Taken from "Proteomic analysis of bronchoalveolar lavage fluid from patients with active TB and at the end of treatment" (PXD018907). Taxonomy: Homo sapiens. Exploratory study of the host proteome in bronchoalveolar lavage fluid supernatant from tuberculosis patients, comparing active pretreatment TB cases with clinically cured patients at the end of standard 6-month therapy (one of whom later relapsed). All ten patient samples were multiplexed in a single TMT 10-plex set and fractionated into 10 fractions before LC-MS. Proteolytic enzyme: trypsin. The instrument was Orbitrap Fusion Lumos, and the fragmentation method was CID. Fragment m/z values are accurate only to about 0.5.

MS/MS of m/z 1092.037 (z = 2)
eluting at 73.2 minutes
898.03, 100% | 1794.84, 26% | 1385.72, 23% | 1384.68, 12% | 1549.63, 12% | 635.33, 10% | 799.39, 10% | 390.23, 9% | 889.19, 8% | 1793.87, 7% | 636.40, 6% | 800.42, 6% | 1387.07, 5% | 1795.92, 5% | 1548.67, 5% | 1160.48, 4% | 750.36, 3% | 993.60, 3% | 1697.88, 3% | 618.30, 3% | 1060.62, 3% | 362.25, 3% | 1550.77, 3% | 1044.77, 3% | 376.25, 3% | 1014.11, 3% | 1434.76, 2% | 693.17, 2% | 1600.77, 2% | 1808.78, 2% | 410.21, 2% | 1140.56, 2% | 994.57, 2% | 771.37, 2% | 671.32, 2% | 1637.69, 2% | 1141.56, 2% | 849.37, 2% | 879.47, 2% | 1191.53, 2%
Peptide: [+229.1629]-C[+57.0215]PPSQPFFNEDQMK[+229.1629]
Probability correct: 99%
Mods: a TMT 6/10/11-plex tag on the N-terminus, carbamidomethylation on C1 and a TMT 6/10/11-plex tag on K14
Chemical formula: C91[13C]8H149N21[15N]2O28S2
Monoisotopic mass: 2182.0593 Da
Intensity explained: 28%
From protein: Mucin-5B (MUC5B, Q9HC84)
Protein's organism: Homo sapiens
Measured neutral mass: 2182.059 Da
Peak labels:
- a1+, 362.25
- y1+, 376.25
- b1+, 390.23
- y3-NH3+, 618.30
- y3+, 635.33
- y3+ isotope, 636.40
- b4+, 671.32
- y4+, 750.36
- a5+, 771.37
- b5+, 799.39
- y6+, 993.60
- y6+ isotope, 994.57
- y7+, 1140.56
- y7+ isotope, 1141.56
- y9+, 1384.68
- b11+, 1548.67
- y13+, 1793.87